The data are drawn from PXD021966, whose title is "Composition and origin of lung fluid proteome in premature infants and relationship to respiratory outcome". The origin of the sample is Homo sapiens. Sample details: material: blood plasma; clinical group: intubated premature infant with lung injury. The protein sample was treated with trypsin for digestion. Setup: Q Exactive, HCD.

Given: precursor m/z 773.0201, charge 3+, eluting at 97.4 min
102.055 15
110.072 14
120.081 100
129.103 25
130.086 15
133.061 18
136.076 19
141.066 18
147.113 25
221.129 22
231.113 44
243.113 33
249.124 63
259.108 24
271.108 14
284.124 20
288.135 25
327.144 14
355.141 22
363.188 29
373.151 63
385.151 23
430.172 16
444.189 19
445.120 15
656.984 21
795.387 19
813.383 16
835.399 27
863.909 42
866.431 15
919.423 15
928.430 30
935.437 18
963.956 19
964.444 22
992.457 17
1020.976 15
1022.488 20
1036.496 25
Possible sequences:
1. EFNAETFTFH[Carbamidomethyl]ADIC[Carbamidomethyl]TLSEK: 35%
Observed mass: 2316.038 Da
Peak labels:
m/z 102.055: a1
m/z 110.072: immonium H
m/z 120.081: immonium F
m/z 129.103: y1-H2O
m/z 130.086: y1-NH3
m/z 147.113: y1
m/z 249.124: a2
m/z 259.108: b2-H2O
m/z 363.188: y3
m/z 373.151: b3-H2O
m/z 444.189: b4-H2O
m/z 813.383: y13++
m/z 863.909: y14++
m/z 919.423: y15-H2O++
m/z 928.430: y15++
m/z 963.956: y16++
m/z 1020.976: y17++
m/z 1036.496: y9